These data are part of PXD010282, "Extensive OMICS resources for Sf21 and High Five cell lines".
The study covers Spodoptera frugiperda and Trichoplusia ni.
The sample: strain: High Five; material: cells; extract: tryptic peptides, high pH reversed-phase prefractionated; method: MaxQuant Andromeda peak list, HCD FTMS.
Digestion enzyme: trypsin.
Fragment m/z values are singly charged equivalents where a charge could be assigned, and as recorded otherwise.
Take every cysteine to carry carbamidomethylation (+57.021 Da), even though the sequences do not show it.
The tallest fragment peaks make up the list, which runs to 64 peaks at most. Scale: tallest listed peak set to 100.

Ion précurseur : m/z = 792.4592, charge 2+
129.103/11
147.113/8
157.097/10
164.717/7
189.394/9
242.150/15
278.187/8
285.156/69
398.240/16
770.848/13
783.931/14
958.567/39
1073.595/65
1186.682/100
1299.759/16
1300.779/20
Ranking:
1. (carb)-IQIIDSQIDVLKR [very low, 35%]
Neutral mass: 1582.904 Da
Assigned peaks: 958.567 is y8 | 1073.595 is y9 | 1186.682 is y10 | 1299.759 is y11 | 157.097 is b1 | 285.156 is b2 | 398.240 is b3 | 129.103 is a1 | 242.150 is QI internal